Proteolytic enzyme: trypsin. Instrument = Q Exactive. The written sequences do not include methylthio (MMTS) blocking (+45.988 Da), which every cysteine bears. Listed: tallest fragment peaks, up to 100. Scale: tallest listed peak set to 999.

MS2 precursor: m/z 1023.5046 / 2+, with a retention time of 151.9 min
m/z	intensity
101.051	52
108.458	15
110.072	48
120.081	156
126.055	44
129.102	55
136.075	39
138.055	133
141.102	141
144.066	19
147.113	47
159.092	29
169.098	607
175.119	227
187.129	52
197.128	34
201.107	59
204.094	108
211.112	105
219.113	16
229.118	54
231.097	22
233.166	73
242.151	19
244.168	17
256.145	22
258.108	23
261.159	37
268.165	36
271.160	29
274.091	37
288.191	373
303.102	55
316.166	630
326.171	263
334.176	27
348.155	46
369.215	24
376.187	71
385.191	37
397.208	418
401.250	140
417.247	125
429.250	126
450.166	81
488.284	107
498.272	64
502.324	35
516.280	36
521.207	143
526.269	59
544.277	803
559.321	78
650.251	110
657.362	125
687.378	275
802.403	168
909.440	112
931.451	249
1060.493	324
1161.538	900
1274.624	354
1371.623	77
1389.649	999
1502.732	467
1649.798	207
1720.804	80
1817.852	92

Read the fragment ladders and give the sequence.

Neutral precursor mass: 2044.995 Da, from m/z 1023.5046 at charge 2+.

Stepping through the y ions from the C-terminus, beginning from water plus a proton (19.018):
y1 175.119: +156.101 = R
y3 417.247: +242.128 = a gap that could be E + L/I, or K + N
y4 488.284: +71.037 = A
y5 559.321: +71.037 = A
y6 687.378: +128.057 = Q
y7 802.403: +115.025 = D
y8 931.451: +129.048 = E
y9 1060.493: +129.042 = E
y10 1161.538: +101.045 = T
y11 1274.624: +113.086 = L/I
y12 1389.649: +115.025 = D
y13 1502.732: +113.083 = L/I
y14 1649.798: +147.066 = F
Delta (MH+ - last y): 396.20 = a stretch that the mass alone does not identify

With a proton (1.007) as the starting point, the b ladder from the N-terminus reads:
b2 229.118: +228.111 = a gap that could be D + L/I, or E + V, or M + P
b3 326.171: +97.053 = P
b4 397.208: +71.037 = A
b5 544.277: +147.069 = F
b6 657.362: +113.085 = L/I

So far the sequence reads {228.111}PAFLDLTEEDQAA{242.128}R, with masses in place of the unread parts. Leu and Ile weigh the same, so both are written L.

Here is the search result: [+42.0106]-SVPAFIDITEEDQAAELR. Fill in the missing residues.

The gap of 228.111 is [+42.0106]-SV, calculated 228.111.
The gap of 242.128 is EL, calculated 242.127.
Total: 2044.995 Da calculated, 2044.995 Da from the precursor.

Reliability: 99%
Explained peaks:
120.081  immonium F
141.102  internal-PA-CO
169.098  internal-PA
175.119  y1+
197.128  internal-VP
219.113  internal-AF
229.118  b2+
231.097  internal-TE
233.166  internal-FI-CO
261.159  internal-FI
268.165  internal-VPA
316.166  internal-PAF
326.171  b3+
369.215  a4+
376.187  internal-FID
397.208  b4+
417.247  y3+
429.250  internal-PAFI
488.284  y4+
516.280  a5+
526.269  b5-H2O+
544.277  b5+
559.321  y5+
657.362  b6+
687.378  y6+
802.403  y7+
931.451  y8+
1060.493  y9+
1161.538  y10+
1274.624  y11+
1389.649  y12+
1502.732  y13+
1649.798  y14+